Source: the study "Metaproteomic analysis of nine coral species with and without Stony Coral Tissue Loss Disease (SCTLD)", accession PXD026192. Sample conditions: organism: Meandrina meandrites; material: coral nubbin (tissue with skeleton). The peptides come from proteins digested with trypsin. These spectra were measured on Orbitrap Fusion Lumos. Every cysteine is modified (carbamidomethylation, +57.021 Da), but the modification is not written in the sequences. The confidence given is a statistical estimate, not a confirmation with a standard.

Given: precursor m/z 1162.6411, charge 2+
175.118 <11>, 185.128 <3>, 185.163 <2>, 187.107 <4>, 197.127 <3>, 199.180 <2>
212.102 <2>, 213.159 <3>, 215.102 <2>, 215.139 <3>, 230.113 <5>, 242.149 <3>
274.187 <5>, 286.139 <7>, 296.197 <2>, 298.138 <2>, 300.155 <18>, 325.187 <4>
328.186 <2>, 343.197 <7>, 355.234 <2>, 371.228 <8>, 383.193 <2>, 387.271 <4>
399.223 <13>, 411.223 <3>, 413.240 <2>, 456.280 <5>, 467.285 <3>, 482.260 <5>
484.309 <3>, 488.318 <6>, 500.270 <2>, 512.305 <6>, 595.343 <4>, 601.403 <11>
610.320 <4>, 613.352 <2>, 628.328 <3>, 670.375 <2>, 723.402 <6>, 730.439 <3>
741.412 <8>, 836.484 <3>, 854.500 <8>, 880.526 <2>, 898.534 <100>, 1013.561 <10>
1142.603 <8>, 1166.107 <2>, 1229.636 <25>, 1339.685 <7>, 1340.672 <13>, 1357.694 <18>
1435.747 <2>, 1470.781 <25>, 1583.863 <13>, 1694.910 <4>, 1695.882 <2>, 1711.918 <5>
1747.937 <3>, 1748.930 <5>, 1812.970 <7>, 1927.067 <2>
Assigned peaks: 175.118 y1 +R, 274.187 y2 +V, 387.271 y3 +I, 488.318 y4 +T, 601.403 y5 +L, 730.439 y6 +E, 898.534 y8 +PA, 1013.561 y9 +D, 1142.603 y10 +E, 1229.636 y11 +S, 1357.694 y12 +Q, 1470.781 y13 +L, 1583.863 y14 +L, 1711.918 y15 +Q, 1812.970 y16 +T, 185.128 b2 +IA, 300.155 b3 +D, 399.223 b4 +V, 512.305 b5 +L, 613.352 b6 +T, 741.412 b7 +Q, 854.500 b8 +L, 880.526 y8-H2O, 1339.685 y12-H2O, 1340.672 y12-NH3, 595.343 b6-H2O, 723.402 b7-H2O, 836.484 b8-H2O, 371.228 a4, 484.309 a5, 185.163 int VL-CO, 187.107 int DV-CO, 197.127 int LT-H2O, 212.102 int TQ-H2O, 213.159 int VL, 215.102 int DV, 215.139 int LT, 230.113 int TQ, 242.149 int QL, 286.139 int ADV, 298.138 int PAE, 325.187 int LTQ-H2O, 328.186 int DVL, 343.197 int LTQ, 355.234 int QLL, 411.223 int PAEL, 456.280 int LTQL
Proposed peptide: IADVLTQLLQSEDPAELTIVR
Match confidence: 99%
Calculated monoisotopic mass: 2323.2635 Da
Observed mass: 2323.268 Da